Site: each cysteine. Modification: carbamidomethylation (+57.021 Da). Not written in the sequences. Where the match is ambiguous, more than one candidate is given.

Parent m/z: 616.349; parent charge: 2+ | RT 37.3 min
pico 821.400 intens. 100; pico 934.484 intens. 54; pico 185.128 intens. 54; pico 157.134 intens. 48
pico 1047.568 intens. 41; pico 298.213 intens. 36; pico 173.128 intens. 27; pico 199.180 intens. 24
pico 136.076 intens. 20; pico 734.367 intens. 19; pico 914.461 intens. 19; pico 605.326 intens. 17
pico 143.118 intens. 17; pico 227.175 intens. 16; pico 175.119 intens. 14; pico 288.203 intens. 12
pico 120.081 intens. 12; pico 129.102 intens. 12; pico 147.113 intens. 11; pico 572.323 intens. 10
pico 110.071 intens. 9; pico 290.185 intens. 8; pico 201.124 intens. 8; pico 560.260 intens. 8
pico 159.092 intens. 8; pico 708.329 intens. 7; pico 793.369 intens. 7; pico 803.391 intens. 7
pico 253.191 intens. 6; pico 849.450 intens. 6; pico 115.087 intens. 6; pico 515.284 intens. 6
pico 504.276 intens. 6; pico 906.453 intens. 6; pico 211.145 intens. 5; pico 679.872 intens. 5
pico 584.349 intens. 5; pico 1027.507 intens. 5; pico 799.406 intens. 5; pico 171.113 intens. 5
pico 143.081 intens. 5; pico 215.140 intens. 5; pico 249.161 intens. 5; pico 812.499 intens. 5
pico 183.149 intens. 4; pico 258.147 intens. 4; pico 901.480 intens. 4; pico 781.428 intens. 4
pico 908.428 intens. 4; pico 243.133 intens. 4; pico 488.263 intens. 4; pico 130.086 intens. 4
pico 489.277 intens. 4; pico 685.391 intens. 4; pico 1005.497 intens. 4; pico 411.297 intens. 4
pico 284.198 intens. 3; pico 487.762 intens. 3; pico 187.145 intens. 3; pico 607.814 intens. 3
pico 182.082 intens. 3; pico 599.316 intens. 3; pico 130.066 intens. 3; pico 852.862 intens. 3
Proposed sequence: AILLSETSEIR
How sure: very strong
PTMs: none
Formula: C53H94N14O19
Backbone bonds with an ion: 8 of 10
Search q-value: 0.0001
From protein: Putative C-type lectin domain family 4 member M-like (SMAX5B_000443, A0A2U9CJC1)
Organism: Scophthalmus maximus
Observed mass: 1230.683 Da
Order taken from the database: A1-I2, S8-E9
Interpreted peaks:
pico 821.400 intens. 100 = y7; pico 934.484 intens. 54 = y8; pico 185.128 intens. 54 = b2; pico 157.134 intens. 48 = a2
pico 1047.568 intens. 41 = y9; pico 298.213 intens. 36 = b3; pico 173.128 intens. 27 = LS-CO internal; pico 199.180 intens. 24 = IL-CO internal
pico 136.076 intens. 20 = ?; pico 734.367 intens. 19 = y6; pico 914.461 intens. 19 = ?; pico 605.326 intens. 17 = y5
pico 143.118 intens. 17 = ?; pico 227.175 intens. 16 = IL internal; pico 175.119 intens. 14 = y1; pico 288.203 intens. 12 = y2
pico 120.081 intens. 12 = ?; pico 129.102 intens. 12 = ?; pico 147.113 intens. 11 = ?; pico 572.323 intens. 10 = ?
pico 110.071 intens. 9 = ?; pico 290.185 intens. 8 = ?; pico 201.124 intens. 8 = LS internal; pico 560.260 intens. 8 = ?
pico 159.092 intens. 8 = ?; pico 708.329 intens. 7 = ?; pico 793.369 intens. 7 = ?; pico 803.391 intens. 7 = y7-H2O
pico 253.191 intens. 6 = ?; pico 849.450 intens. 6 = ?; pico 115.087 intens. 6 = ?; pico 515.284 intens. 6 = y9-H2O(2+)
pico 504.276 intens. 6 = y4; pico 906.453 intens. 6 = ?; pico 211.145 intens. 5 = ?; pico 679.872 intens. 5 = ?
pico 584.349 intens. 5 = ?; pico 1027.507 intens. 5 = ?; pico 799.406 intens. 5 = ?; pico 171.113 intens. 5 = ?
pico 143.081 intens. 5 = ?; pico 215.140 intens. 5 = EI-CO internal; pico 249.161 intens. 5 = ?; pico 812.499 intens. 5 = ?
pico 183.149 intens. 4 = ?; pico 258.147 intens. 4 = ?; pico 901.480 intens. 4 = ?; pico 781.428 intens. 4 = ?
pico 908.428 intens. 4 = ?; pico 243.133 intens. 4 = EI internal; pico 488.263 intens. 4 = ?; pico 130.086 intens. 4 = ?
pico 489.277 intens. 4 = ?; pico 685.391 intens. 4 = ?; pico 1005.497 intens. 4 = ?; pico 411.297 intens. 4 = b4
pico 284.198 intens. 3 = ?; pico 487.762 intens. 3 = ?; pico 187.145 intens. 3 = ?; pico 607.814 intens. 3 = ?
pico 182.082 intens. 3 = ?; pico 599.316 intens. 3 = ?; pico 130.066 intens. 3 = ?; pico 852.862 intens. 3 = ?

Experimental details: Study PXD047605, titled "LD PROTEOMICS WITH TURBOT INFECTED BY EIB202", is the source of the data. Material from Scophthalmus maximus was analysed. Digestion: trypsin. Instrument: Q Exactive HF (fragmentation by HCD).